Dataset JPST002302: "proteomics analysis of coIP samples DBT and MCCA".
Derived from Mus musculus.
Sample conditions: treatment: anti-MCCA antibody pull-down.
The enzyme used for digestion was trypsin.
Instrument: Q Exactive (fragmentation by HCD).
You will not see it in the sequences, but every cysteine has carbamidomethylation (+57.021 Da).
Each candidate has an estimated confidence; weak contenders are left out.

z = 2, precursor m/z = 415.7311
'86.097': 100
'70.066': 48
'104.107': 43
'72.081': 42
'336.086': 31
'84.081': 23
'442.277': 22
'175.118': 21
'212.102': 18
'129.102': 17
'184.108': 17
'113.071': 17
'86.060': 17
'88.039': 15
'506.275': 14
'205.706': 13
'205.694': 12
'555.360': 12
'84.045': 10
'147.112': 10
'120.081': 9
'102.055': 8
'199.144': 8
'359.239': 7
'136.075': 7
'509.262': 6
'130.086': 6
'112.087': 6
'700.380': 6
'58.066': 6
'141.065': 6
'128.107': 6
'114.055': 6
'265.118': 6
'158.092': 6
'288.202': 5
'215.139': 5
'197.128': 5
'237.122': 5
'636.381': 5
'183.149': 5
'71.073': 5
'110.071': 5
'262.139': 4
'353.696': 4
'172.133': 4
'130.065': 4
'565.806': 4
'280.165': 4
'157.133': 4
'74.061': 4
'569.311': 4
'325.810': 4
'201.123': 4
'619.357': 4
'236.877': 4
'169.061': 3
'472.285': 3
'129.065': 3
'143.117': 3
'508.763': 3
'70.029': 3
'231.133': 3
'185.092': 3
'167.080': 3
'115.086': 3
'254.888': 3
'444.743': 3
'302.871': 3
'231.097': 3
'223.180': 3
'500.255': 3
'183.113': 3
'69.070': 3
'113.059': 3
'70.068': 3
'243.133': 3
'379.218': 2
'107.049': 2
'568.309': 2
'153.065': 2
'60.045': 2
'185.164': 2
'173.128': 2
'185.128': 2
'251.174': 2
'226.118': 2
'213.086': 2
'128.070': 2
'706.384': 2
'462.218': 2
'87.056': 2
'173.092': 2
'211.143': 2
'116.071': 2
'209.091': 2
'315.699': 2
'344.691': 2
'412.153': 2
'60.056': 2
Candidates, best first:
1. [+26.0157]-NAIM[+15.9949]AIR, 75%
2. another sequence or form, 25%
Annotated peaks:
  86.10 imm L/I
  442.28 y4-CH4SO
  175.12 y1
  212.10 b2
  184.11 a2
  113.07 a1
  506.28 y4
  555.36 y5-CH4SO
  359.24 y3
  112.09 imm R-NH3
  141.07 b1
  158.09 y1-NH3
  288.20 y2
  619.36 y5
  87.06 imm N